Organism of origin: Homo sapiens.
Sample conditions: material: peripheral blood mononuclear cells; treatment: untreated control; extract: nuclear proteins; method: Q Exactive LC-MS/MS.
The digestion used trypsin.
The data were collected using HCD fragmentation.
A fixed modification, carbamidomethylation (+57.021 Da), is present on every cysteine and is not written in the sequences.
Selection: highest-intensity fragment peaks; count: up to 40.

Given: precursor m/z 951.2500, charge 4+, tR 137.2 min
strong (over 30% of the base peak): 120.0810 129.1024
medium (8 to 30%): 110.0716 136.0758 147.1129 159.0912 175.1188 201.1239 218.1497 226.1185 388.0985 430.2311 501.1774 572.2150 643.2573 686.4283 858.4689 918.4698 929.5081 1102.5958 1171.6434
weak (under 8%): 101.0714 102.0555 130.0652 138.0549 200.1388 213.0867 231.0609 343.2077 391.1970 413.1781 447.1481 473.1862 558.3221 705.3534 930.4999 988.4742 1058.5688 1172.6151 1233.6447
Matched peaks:
- y1 +K, 147.1129
- y2 +A, 218.1497
- y4 +PD, 430.2311
- y5 +K, 558.3221
- y6 +K, 686.4283
- y8 +GD, 858.4689
- y9 +A, 929.5081
- y11 +LE, 1171.6434
- b3 +KFD, 391.1970
- b6 +LNS, 705.3534
- b8 +PW, 988.4742
- y1-18, 129.1024
- y2-18, 200.1388
- y2-17, 201.1239
- Imm-Q, 101.0714
- Imm-E, 102.0555
- Imm-F, 120.0810
- Imm-Y, 136.0758
- Imm-W, 159.0912
Call: KFDLNSPWEAFPVYRQPPESLKLEAGDKKPDAK selected as M+1
Conf.: 90%
Molecular formula: C175H266N44O51; Calculated monoisotopic mass: 3799.9574 Da; Share of listed intensity explained: 63%; Bonds covered: 11 of 32; Organism: Homo sapiens; Observed mass: 3800.971 Da (M+1 peak); Order taken from the database: K1-D3, L4-S6, P7-W8, E9-K22, L23-E24, G26-D27, P30-D31